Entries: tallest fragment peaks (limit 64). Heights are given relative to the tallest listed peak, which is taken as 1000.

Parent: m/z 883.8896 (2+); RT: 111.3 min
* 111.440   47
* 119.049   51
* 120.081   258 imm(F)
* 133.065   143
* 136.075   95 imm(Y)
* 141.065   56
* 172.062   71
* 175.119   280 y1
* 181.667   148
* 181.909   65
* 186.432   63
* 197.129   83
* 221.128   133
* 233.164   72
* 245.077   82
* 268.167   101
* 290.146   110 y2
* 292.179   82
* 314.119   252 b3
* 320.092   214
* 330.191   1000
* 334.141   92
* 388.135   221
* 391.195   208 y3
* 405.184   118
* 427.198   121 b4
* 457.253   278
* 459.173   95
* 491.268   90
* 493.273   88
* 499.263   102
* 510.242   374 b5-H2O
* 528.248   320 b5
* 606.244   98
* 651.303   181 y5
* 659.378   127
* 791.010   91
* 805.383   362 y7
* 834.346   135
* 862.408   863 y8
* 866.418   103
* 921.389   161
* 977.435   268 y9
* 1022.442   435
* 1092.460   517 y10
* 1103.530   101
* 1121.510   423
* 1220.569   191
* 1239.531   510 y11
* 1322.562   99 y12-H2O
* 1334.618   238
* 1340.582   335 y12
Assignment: C(+39.99)VALTFDDGPGPYTDR
P(correct): 70%
Neutral mass: 1765.765 Da

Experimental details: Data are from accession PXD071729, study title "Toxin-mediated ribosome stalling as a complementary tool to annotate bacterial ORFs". Sampled organism(s): Mycobacterium tuberculosis H37Rv. Digestion enzyme: trypsin. Tandem mass spectra were obtained on Orbitrap Eclipse.